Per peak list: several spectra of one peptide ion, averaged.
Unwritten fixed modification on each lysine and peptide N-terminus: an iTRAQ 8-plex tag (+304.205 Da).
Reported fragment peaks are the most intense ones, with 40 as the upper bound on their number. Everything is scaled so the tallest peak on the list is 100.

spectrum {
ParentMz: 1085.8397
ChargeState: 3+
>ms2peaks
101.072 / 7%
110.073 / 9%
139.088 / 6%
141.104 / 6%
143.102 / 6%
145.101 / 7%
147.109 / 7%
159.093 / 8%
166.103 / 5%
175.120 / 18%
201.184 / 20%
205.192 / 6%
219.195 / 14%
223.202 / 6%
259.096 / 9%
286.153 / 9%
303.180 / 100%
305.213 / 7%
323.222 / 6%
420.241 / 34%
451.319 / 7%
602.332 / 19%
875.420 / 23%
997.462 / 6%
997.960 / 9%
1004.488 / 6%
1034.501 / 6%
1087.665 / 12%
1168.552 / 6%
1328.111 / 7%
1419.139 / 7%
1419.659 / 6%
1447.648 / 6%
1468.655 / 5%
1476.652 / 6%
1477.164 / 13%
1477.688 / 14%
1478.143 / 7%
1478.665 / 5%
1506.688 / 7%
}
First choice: DSGQNDLIDEDTRDMLEGVMDIADQR
P(correct): 0.90
PTMs: only the fixed ones
Theoretical neutral mass: 3254.4974 Da
Explained intensity: 62%
Cleavages seen: 9 of 25
Source protein: Magnesium and cobalt efflux protein CorC (corC, P0AE78)
Position in protein: 43-68
Species: Escherichia coli
What each peak is:
* 101.072 = immonium Q
* 175.120 = y1
* 286.153 = y2-NH3
* 303.180 = y2
* 305.213 = whole tag
* 420.241 = b1
* 602.332 = y5
* 875.420 = y15^2+
* 997.462 = y17^2+
* 997.960 = y17^2+ iso1
* 1004.488 = y9
* 1034.501 = b7
* 1419.659 = b23^2+
* 1468.655 = b24-NH3^2+
* 1477.164 = b24^2+
* 1477.688 = b24^2+ iso1
* 1506.688 = b11

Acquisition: The origin of the sample is Escherichia coli. MS/MS fragmentation: HCD.